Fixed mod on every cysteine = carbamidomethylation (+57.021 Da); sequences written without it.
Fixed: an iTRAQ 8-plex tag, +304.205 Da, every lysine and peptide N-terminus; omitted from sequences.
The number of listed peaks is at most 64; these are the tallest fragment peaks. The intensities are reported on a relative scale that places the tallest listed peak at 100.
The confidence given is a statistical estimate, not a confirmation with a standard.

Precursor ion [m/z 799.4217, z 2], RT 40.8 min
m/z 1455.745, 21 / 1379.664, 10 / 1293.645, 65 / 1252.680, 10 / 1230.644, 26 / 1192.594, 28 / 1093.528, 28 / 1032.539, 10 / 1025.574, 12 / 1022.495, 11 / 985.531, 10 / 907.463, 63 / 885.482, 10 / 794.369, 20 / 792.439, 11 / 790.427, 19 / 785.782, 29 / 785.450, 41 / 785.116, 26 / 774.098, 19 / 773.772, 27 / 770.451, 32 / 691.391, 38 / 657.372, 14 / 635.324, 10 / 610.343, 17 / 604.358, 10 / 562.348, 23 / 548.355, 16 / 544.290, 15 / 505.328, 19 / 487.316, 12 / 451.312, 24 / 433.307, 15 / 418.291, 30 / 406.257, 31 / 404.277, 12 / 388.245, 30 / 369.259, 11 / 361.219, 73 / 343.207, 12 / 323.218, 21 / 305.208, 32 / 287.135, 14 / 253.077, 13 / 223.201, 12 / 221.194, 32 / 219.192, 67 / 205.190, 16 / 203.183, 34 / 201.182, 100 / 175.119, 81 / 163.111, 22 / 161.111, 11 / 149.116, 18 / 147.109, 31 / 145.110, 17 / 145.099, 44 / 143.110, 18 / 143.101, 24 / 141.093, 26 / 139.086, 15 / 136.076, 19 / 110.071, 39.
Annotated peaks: y(1) at 175.119, y(3)-H2O at 343.207, y(3) at 361.219, b(1) at 406.257, b(2)-H2O at 487.316, b(2) at 505.328, b(4) at 691.391, precursor-H2O²⁺ at 790.427, y(8) at 907.463, y(9) at 1022.495, y(10) at 1093.528, y(11) at 1192.594
Call: TVADIGNFDSVR
Probability correct: 99%
PTMs: only the fixed ones; Molecular formula: C62[13C]7H112N19[15N]O23; Bonds covered: 6 of 11; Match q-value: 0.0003; Protein: Poly [ADP-ribose] polymerase (C7M84_011317, A0A3R7NYK6); Species: Penaeus vannamei; Order not shown by the fragments: I5-D9, S10-V11

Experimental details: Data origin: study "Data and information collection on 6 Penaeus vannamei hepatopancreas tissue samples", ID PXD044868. The sample was obtained from Penaeus vannamei. Recorded for this sample: material: hepatopancreas; treatment: white spot syndrome virus infection; time: 12 h post infection. Digested with trypsin. Instrument used: Q Exactive HF.